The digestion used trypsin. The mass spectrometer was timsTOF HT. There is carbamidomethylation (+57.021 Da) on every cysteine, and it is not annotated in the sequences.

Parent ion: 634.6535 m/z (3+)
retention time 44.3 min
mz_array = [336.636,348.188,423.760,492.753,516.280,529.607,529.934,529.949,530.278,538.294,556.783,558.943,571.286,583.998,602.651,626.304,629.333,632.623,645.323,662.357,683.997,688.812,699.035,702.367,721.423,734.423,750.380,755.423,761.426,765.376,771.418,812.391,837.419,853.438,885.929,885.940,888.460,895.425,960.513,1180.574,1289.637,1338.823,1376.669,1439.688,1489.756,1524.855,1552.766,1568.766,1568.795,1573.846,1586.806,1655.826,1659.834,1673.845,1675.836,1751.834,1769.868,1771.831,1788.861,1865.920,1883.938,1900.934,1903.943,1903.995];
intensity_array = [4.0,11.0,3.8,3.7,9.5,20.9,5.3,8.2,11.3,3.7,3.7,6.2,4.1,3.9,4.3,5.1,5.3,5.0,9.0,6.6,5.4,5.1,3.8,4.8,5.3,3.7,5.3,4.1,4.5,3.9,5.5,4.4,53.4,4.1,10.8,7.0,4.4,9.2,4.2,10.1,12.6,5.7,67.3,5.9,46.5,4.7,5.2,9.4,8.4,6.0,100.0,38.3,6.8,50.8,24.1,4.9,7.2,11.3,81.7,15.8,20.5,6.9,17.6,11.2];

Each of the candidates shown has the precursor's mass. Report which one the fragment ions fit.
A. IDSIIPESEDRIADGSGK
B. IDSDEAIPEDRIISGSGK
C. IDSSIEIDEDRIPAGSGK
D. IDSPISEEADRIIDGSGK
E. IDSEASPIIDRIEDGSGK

D; IDSPISEEADRIIDGSGK.

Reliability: secure
Matched peaks: 348.188 y4 | 960.513 y9 | 516.280 y10(2+) | 1289.637 y12 | 645.323 y12(2+) | 1376.669 y13 | 1489.756 y14 | 1586.806 y15 | 529.607 y15(3+) | 1673.845 y16 | 837.419 y16(2+) | 1788.861 y17 | 1568.795 y15-H2O | 1655.826 y16-H2O | 1771.831 y17-NH3 | 885.929 y17-H2O(2+)